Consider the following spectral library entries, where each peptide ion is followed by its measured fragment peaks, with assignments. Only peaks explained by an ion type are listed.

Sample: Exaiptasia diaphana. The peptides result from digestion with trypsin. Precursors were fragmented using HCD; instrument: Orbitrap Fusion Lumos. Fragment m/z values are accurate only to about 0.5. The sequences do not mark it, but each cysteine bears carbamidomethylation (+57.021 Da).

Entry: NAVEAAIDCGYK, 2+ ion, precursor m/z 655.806
mass = 129.1, rel_int = 0.84, assignment = y1-H2O+
mass = 136.1, rel_int = 0.52, assignment = Imm-Y
mass = 147.1, rel_int = 0.33, assignment = y1+
mass = 158.1, rel_int = 0.67, assignment = a2+
mass = 169.2, rel_int = 0.35, assignment = b2-NH3+
mass = 186.2, rel_int = 1.00, assignment = b2+
mass = 268.2, rel_int = 0.26, assignment = b3-NH3+
mass = 285.2, rel_int = 0.73, assignment = b3+
mass = 527.3, rel_int = 0.66, assignment = y4+
mass = 642.3, rel_int = 0.49, assignment = y5+
mass = 755.4, rel_int = 0.35, assignment = y6+
mass = 826.4, rel_int = 0.57, assignment = y7+
mass = 827.4, rel_int = 0.26, assignment = y7+ M+1
mass = 897.5, rel_int = 0.75, assignment = y8+
mass = 898.4, rel_int = 0.29, assignment = y8+ M+1
mass = 1008.6, rel_int = 0.29, assignment = y9-H2O+
mass = 1026.5, rel_int = 0.99, assignment = y9+
mass = 1027.5, rel_int = 0.43, assignment = y9+ M+1
mass = 1125.6, rel_int = 0.40, assignment = y10+
ID confidence: firm, 99%

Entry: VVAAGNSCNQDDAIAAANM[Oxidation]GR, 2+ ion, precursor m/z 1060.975
mass = 171.1, rel_int = 0.32, assignment = a2+
mass = 199.2, rel_int = 0.40, assignment = b2+
mass = 270.2, rel_int = 0.47, assignment = b3+
mass = 379.1, rel_int = 0.15, assignment = y3+
mass = 493.3, rel_int = 0.31, assignment = y4+
mass = 564.3, rel_int = 0.35, assignment = y5+
mass = 571.3, rel_int = 0.38, assignment = a7+
mass = 635.3, rel_int = 0.50, assignment = y6+
mass = 706.4, rel_int = 1.00, assignment = y7+
mass = 707.4, rel_int = 0.29, assignment = y7+ M+1
mass = 819.4, rel_int = 0.28, assignment = y8+
mass = 820.4, rel_int = 0.18, assignment = y8+ M+1
mass = 856.5, rel_int = 0.16, assignment = b9-NH3+
mass = 890.5, rel_int = 0.30, assignment = y9+
mass = 891.4, rel_int = 0.16, assignment = y9+ M+1
mass = 1005.5, rel_int = 0.20, assignment = y10+
mass = 1120.5, rel_int = 0.26, assignment = y11+
mass = 1362.7, rel_int = 0.24, assignment = y13+
ID confidence: firm, 99%